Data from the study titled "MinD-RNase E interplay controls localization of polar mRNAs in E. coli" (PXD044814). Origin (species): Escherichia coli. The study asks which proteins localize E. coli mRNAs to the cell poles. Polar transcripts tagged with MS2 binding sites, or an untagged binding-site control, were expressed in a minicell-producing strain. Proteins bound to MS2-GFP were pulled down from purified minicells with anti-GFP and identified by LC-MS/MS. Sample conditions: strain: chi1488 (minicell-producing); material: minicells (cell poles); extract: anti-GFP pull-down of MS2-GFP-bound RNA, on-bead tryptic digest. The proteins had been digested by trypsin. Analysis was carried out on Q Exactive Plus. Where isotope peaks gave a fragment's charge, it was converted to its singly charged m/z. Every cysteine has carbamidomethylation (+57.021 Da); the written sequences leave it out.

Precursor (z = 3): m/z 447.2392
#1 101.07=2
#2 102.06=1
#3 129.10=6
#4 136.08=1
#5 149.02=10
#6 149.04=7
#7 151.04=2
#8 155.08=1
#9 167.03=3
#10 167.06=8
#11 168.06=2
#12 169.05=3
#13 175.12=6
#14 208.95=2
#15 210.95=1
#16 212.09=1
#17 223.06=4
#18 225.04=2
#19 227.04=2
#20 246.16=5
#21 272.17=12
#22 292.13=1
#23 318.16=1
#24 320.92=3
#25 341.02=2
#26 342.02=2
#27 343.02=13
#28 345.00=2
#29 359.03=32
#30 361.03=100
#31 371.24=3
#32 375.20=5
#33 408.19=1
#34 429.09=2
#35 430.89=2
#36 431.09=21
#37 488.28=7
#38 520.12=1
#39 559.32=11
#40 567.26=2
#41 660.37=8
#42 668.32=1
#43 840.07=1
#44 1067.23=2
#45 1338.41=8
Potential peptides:
#1 M[+15.9949]KYQLTALEAR (high)
Molecular formula: C58H98N16O18S | Calculated mass: 1338.6966 Da | Precursor error: -0.6 ppm | Intensity explained: 15% | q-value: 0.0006 | Organism: Escherichia coli | Measured neutral mass: 1338.696 Da
Explained peaks: 101.07 imm. Q, 102.06 imm. E, 136.08 imm. Y, 175.12 y_1, 246.16 y_2, 375.20 y_3, 488.28 y_4, 559.32 y_5, 567.26 b_4, 660.37 y_6